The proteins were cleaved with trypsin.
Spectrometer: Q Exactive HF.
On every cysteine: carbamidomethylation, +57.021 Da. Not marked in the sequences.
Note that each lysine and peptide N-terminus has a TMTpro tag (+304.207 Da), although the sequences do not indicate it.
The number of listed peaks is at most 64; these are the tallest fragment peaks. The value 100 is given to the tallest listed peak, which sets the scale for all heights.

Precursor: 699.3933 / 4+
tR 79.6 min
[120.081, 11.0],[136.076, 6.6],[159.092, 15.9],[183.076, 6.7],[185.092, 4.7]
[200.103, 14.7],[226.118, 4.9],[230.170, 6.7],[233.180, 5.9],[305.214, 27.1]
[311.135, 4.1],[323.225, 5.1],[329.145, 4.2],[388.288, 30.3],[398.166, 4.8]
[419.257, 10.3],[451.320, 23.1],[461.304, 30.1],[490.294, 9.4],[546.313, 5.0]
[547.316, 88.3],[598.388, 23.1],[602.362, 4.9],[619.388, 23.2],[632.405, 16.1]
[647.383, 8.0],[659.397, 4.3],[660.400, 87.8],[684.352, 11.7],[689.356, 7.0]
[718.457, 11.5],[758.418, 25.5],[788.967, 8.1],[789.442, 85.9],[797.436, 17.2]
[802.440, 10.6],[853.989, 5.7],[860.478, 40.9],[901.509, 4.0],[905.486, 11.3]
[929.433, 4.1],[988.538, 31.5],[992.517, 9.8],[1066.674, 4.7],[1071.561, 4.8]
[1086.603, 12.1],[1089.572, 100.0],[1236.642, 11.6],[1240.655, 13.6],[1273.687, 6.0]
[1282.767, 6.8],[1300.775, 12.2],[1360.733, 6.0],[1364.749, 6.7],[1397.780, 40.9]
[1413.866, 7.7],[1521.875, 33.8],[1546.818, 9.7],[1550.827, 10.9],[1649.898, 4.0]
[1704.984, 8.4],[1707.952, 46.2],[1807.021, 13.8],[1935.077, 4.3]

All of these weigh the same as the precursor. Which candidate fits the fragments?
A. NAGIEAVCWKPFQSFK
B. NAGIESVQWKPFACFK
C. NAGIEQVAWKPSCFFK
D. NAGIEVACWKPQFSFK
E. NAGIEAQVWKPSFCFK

Answer: E

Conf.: 99%
Fragment matches:
451.320,y1
598.388,y2
758.418,y3
905.486,y4
992.517,y5
1089.572,y6
1521.875,y7
1707.952,y8
1807.021,y9
1935.077,y10
419.257,b1
490.294,b2
547.316,b3
660.400,b4
789.442,b5
860.478,b6
988.538,b7
1273.687,b9
1071.561,y6-18
632.405,a4
1397.780,p^2
185.092,PS internal
200.103,AQ internal
311.135,EAQ-18 internal
329.145,EAQ internal
619.388,WK internal
718.457,VWK internal
120.081,immonium F
159.092,immonium W
305.214,tag ion